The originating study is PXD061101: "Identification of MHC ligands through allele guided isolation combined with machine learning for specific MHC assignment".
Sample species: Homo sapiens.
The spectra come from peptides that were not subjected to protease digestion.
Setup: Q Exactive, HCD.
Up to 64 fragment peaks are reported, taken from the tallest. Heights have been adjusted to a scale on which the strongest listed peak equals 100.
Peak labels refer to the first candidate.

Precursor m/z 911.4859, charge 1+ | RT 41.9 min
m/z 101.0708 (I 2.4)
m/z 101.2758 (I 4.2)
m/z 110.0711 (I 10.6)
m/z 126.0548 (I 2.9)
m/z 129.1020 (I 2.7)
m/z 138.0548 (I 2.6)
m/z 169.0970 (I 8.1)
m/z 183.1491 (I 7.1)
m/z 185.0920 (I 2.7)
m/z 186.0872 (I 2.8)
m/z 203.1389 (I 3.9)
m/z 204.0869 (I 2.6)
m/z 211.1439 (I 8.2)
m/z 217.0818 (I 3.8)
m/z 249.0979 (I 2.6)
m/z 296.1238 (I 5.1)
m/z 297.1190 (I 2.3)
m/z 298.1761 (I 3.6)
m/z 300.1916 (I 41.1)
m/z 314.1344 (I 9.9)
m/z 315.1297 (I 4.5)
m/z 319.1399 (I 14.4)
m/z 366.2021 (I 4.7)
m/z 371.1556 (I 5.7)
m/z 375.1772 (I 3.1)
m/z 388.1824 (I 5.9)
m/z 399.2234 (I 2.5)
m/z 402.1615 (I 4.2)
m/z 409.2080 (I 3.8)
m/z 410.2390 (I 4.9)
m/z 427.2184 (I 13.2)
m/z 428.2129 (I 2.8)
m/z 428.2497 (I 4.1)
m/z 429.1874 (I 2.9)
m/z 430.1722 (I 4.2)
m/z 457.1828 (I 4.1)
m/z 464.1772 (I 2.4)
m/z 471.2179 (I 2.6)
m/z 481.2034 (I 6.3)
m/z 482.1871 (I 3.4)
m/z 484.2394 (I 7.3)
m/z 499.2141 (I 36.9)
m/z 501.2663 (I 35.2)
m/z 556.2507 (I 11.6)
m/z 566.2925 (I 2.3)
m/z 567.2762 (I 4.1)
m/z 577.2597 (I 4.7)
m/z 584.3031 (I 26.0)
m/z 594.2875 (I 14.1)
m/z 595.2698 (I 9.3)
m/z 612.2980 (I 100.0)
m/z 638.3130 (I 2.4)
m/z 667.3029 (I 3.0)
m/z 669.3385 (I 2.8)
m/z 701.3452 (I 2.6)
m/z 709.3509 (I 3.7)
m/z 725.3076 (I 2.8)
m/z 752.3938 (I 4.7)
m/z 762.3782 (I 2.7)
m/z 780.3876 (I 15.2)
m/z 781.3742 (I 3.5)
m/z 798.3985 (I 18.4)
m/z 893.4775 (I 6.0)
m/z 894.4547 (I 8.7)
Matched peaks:
  101.07 Imm-Q
  169.10 internal-PA
  183.15 a2
  185.09 internal-PS
  186.09 internal-GQ
  203.14 y2
  211.14 b2
  217.08 internal-SE
  296.12 internal-PSE-H2O
  297.12 internal-EGQ-H2O
  298.18 b3
  300.19 y3
  314.13 internal-PSE
  315.13 internal-EGQ
  371.16 internal-PSEG
  399.22 a4
  402.16 internal-SEGQ
  409.21 b4-H2O
  410.24 y4-H2O
  427.22 b4
  428.25 y4
  484.24 b5
  499.21 internal-PSEGQ
  584.30 a6
  594.29 b6-H2O
  595.27 b6-NH3
  612.30 b6
  701.35 y7
  709.35 b7
  752.39 a8
  762.38 b8-H2O
  780.39 b8
  781.37 y8-NH3
  798.40 y8
  893.48 precursor-H2O
  894.45 precursor-NH3
Proposed peptides:
- LPSEGQPAL - confident, 99%
Chemical formula: C40H66N10O14; Precursor mass error: +2.9 ppm; Explained intensity: 72%; Cleavages seen: 8 of 8; Source protein: Protein transport protein Sec16A (SEC16A, O15027)